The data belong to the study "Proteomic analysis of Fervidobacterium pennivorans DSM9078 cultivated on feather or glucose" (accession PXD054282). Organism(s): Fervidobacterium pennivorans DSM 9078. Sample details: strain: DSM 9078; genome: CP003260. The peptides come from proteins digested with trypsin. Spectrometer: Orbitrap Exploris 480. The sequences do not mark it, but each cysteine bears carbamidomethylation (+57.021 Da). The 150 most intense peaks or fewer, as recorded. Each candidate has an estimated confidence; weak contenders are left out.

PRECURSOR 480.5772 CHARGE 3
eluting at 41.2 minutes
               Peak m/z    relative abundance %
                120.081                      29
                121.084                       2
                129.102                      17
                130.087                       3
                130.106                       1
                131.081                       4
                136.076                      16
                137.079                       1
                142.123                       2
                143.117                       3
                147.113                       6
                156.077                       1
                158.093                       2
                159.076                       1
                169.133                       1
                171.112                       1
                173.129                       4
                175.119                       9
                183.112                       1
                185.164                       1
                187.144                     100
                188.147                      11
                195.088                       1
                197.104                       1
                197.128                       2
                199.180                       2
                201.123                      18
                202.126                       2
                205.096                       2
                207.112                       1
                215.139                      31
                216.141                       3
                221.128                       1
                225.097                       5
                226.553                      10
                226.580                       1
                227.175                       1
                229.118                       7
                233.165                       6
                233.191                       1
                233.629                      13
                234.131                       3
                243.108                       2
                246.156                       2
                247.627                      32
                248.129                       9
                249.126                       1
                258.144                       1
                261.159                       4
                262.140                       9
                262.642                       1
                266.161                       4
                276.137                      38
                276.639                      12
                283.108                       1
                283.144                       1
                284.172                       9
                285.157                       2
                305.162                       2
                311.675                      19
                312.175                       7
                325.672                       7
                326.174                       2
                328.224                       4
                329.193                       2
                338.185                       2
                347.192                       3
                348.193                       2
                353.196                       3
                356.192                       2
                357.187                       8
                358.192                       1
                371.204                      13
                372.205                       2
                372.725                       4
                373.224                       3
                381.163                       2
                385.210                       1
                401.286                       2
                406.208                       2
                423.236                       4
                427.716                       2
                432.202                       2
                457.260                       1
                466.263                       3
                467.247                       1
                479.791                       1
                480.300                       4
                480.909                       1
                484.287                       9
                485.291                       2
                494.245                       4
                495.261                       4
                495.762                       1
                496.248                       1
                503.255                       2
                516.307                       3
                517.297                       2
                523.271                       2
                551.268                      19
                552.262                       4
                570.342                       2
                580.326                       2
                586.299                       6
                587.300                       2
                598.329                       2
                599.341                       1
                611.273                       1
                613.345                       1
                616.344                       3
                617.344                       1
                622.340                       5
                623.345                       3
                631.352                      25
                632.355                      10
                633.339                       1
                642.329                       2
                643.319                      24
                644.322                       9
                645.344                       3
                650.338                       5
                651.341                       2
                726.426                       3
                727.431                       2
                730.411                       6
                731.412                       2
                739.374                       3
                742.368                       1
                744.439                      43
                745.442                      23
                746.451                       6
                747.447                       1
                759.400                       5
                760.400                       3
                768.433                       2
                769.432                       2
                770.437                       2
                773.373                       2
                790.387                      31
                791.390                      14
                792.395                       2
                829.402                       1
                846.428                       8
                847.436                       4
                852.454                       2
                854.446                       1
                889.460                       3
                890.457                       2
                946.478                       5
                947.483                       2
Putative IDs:
- RAEHGVFGYTFR - 0.99
Chemical formula: C66H94N20O17
Theoretical neutral mass: 1438.7106 Da
Bonds covered: 8 of 11
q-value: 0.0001
From protein: cysteine-S-conjugate beta-lyase (Ferpe_0257, H9UA60)
Precursor neutral mass: 1438.710 Da
Order not shown by the fragments: R1-E3, T10-F11
Fragment ions: 175.119 = y1 +R; 423.236 = y3 +TF; 586.299 = y4 +Y; 643.319 = y5 +G; 790.387 = y6 +F; 889.460 = y7 +V; 946.478 = y8 +G; 357.187 = b3 +RAE; 494.245 = b4 +H; 247.627 = b4^2; 551.268 = b5 +G; 276.137 = b5^2; 650.338 = b6 +V; 325.672 = b6^2; 427.716 = b8^2 +FG; 158.093 = y1-NH3; 305.162 = y2-NH3; 406.208 = y3-NH3; 329.193 = a3; 523.271 = a5; 622.340 = a6; 120.081 = immonium F; 136.076 = immonium Y; 121.084 = immonium F 13C; 137.079 = immonium Y 13C; 248.129 = b4^2 13C; 276.639 = b5^2 13C; 326.174 = b6^2 13C; 358.192 = b3 13C; 587.300 = y4 13C; 623.345 = a6 13C; 644.322 = y5 13C; 651.341 = b6 13C; 791.390 = y6 13C; 792.395 = y6 13C2; 890.457 = y7 13C; 947.483 = y8 13C
Probable second peptide in the scan: TILFISHK (2+), giving 147.113 = y1; 215.139 = b2; 284.172 = y2; 328.224 = b3; 371.204 = y3; 484.287 = y4; 631.352 = y5; 744.439 = y6